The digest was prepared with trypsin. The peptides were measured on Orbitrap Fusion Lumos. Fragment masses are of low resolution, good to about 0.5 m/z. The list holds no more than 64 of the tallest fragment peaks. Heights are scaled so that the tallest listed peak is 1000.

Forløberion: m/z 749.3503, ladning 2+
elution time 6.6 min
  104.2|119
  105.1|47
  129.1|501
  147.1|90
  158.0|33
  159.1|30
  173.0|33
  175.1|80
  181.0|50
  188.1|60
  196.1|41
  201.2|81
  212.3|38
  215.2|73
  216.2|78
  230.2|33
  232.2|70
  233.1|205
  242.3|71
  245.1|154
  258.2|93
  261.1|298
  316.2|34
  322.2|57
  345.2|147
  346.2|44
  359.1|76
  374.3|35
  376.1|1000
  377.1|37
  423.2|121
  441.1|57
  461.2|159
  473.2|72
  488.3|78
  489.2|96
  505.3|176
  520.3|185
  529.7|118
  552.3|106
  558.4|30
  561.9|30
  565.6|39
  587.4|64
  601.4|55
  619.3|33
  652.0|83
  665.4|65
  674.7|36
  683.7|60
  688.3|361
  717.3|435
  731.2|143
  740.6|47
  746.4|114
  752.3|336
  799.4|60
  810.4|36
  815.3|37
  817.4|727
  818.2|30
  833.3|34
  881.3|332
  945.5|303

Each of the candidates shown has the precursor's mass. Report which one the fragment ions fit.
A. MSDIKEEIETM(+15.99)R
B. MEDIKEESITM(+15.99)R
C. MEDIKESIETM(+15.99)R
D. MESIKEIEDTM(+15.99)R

C, which is MEDIKESIETM(+15.99)R.

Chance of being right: 0.99
Assigned peaks: y(1) at 175.1, a(2) at 233.1, b(2) at 261.1, y(2) at 322.2, b(3) at 376.1, b(3) iso1 at 377.1, y(3) at 423.2, a(4) at 461.2, b(4) at 489.2, y(8)++ at 505.3, y(4) at 552.3, y(9)++ at 561.9, y(5) at 665.4, b(6) at 746.4, y(6) at 752.3, b(7)-H2O at 815.3, b(7) at 833.3, y(7) at 881.3